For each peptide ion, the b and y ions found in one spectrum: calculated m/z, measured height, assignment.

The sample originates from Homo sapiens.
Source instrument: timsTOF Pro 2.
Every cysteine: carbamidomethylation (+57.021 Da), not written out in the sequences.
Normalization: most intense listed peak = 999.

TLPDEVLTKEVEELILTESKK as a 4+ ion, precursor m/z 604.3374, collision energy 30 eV
592.330	736	y5
595.337	445	y10++
644.872	670	y11++
655.330	291	b6
677.859	423	b12++
705.414	543	y6
709.393	664	y12++
773.440	450	y13++
818.498	500	y7
823.964	714	y14++
880.506	856	y15++
930.040	999	y16++
931.582	296	y8
1052.075	126	y18++
1060.625	489	y9
1417.778	516	y12

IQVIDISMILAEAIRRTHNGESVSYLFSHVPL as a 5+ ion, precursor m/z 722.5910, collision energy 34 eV
229.155	661	y2
242.150	481	b2
341.218	610	b3
454.302	702	b4
465.282	282	y4
552.314	384	y5
569.329	261	b5
699.382	999	y6
812.466	645	y7
971.992	251	y17++
1317.705	610	b24++

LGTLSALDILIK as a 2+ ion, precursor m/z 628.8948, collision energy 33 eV
260.197	376	y2
272.160	450	b3
373.281	446	y3
472.277	284	b5
486.365	217	y4
543.314	291	b6
601.392	291	y5
714.476	306	y6
785.513	542	y7
872.545	999	y8
985.629	376	y9
1086.677	232	y10
1143.698	328	y11

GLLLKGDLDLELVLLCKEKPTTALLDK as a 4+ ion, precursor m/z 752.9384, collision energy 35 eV
284.197	637	b3
397.281	326	b4
429.750	761	y8++
463.271	999	b9++
488.308	476	y4
519.813	409	b10++
525.376	326	b5
559.345	414	y5
584.335	579	b11++
622.366	492	y11++
640.877	513	b12++
660.393	274	y6
690.411	859	b13++
697.424	295	b7
702.382	393	y12++
758.924	771	y13++
761.440	461	y7
810.508	254	b8
815.466	585	y14++
858.493	492	y8
865.000	564	y15++
883.510	559	b16++
921.542	461	y16++
925.535	854	b9
947.558	730	b17++
986.063	564	y17++
986.588	357	y9
1012.079	694	b18++
1038.619	336	b10
1042.605	621	y18++
1076.126	295	b19++
1115.631	331	y10
1167.662	761	b11
1242.685	492	y22++
1243.726	476	y11
1280.746	378	b12
1403.756	316	y12

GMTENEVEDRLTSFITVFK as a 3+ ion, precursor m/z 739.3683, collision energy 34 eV
290.117	427	b3
294.181	427	y2
419.159	500	b4
471.768	412	y8++
494.297	401	y4
533.202	365	b5
581.246	321	b10++
606.361	317	y10++
607.381	106	y5
662.245	343	b6
663.874	131	y11++
728.396	408	y12++
754.450	87	y6
777.930	387	y13++
841.482	445	y7
842.451	478	y14++
899.473	893	y15++
942.529	186	y8
963.994	900	y16++
1014.518	999	y17++

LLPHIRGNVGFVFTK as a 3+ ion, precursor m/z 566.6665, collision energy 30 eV
227.175	114	b2
248.160	102	y2
395.229	261	y3
451.272	53	b8++
494.297	55	y4
500.806	106	b9++
529.317	113	b10++
562.814	181	y10++
602.851	107	b11++
619.356	280	y11++
641.366	119	y5
652.385	202	b12++
687.886	781	y12++
698.387	97	y6
725.919	105	b13++
736.412	999	y13++
776.443	96	b14++
787.494	86	b7
792.954	214	y14++
797.456	73	y7
901.537	99	b8
911.499	63	y8
968.520	113	y9
1000.605	36	b9
1057.626	73	b10
1124.621	23	y10
1204.695	39	b11
1237.705	44	y11

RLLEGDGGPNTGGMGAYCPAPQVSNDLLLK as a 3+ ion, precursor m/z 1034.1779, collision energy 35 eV
486.365	462	y4
512.319	518	b4
563.827	919	y10++
612.802	542	b13++
647.872	339	y12++
684.367	574	b6
706.833	579	b15++
715.435	679	y6
727.887	882	y13++
741.389	401	b7
742.352	530	b16++
798.410	358	b8
802.467	296	y7
809.419	413	y14++
823.883	542	b17++
901.535	542	y8
903.899	999	b18++
987.943	549	b20++
1029.594	370	y9
1036.470	506	b21++
1046.514	617	y20++
1110.554	265	b11
1126.647	419	y10
1150.033	783	b23++
1167.575	413	b12
1197.684	481	y11
1224.597	191	b13
1294.737	426	y12
1355.637	271	b14
1364.626	154	b27++
1454.767	462	y13
1483.696	456	b16
1646.759	130	b17

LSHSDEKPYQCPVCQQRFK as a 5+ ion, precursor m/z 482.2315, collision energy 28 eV
338.182	800	b3
433.719	999	y6++
531.779	813	y8++
540.241	602	b5
578.341	378	y4
611.795	461	y9++
673.296	147	b11++
866.430	557	y6
894.432	314	b8
965.499	596	y7
1062.551	461	y8

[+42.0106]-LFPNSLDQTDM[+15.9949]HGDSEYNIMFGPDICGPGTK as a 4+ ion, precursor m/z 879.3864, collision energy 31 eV
402.235	178	y4
459.256	195	y5
472.729	824	y9++
501.240	999	y10++
574.774	432	y11++
619.287	221	y6
640.294	290	y12++
696.836	191	y13++
732.371	402	y7
835.389	353	y15++
847.398	267	y8
944.451	386	y9
1000.940	260	y18++
1001.472	280	y10
1061.937	290	b18++
1118.479	465	b19++
1148.541	254	y11
1183.999	435	b20++
1257.533	250	b21++
1279.581	425	y12
1286.044	231	b22++
1334.570	218	b23++
1343.565	102	y24++

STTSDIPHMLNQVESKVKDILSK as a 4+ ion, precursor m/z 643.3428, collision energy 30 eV
460.313	449	y4
492.194	999	b5
575.340	705	y5
866.487	821	y15++
1146.673	681	y10
1245.741	395	y11

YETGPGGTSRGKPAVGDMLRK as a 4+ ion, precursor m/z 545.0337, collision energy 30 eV
293.113	589	b2
409.731	85	y7++
493.776	599	y9++
547.338	344	y4
557.824	137	y10++
662.365	589	y5
680.336	533	b14++
707.901	372	y13++
719.387	410	y6
758.425	533	y14++
786.936	579	y15++
815.446	820	y16++
818.455	297	y7
863.973	146	y17++
881.415	236	b18++
889.492	283	y8
892.483	999	y18++
986.545	240	y9
1114.640	221	y10

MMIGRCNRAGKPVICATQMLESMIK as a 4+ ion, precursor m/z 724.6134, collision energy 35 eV
478.269	594	y4
540.775	999	y9++
576.294	610	y10++
607.312	691	y5
638.315	486	b11++
656.309	540	y11++
720.396	319	y6
736.376	637	b13++
792.918	497	b14++
810.912	324	y14++
851.437	475	y7
908.452	448	b16++
938.988	605	y17++
958.976	459	b17++
979.495	723	y8
1080.543	470	y9
1151.580	135	y10
1209.588	561	b21++
1311.611	513	y11
1424.695	540	y12